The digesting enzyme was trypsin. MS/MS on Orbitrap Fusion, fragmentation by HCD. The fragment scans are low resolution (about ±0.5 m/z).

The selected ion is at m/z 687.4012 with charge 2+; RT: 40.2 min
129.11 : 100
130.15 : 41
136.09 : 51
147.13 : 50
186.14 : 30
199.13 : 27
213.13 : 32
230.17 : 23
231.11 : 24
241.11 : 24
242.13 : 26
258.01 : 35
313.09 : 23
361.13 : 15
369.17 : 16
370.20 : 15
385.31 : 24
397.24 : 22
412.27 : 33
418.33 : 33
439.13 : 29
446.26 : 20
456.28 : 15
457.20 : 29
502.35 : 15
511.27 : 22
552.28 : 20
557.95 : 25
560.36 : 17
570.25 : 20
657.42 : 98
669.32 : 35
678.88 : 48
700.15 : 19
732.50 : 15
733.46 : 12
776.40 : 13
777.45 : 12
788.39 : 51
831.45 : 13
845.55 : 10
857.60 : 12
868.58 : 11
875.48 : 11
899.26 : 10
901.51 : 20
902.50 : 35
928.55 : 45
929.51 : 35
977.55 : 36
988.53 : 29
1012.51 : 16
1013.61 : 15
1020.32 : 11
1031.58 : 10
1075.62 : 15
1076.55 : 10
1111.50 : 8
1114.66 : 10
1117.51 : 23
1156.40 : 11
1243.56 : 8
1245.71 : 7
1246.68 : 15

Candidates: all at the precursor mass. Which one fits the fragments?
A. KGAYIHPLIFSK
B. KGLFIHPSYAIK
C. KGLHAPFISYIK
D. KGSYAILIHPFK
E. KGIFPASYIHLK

E
Count of matched b and y ions: 4 for A, 9 for B, 7 for C, 4 for D and 11 for E.

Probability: 99%
Annotated peaks: 129.11 is y1-H2O | 136.09 is immonium Y | 147.13 is y1 | 186.14 is b2 | 242.13 is y2-H2O | 397.24 is y3 | 418.33 is a4 | 446.26 is b4 | 557.95 is b10 2+ | 678.88 is prec-H2O 2+ | 831.45 is y7 | 928.55 is y8 | 977.55 is b9 | 1075.62 is y9 | 1076.55 is y9 M+1 | 1114.66 is b10 | 1245.71 is y11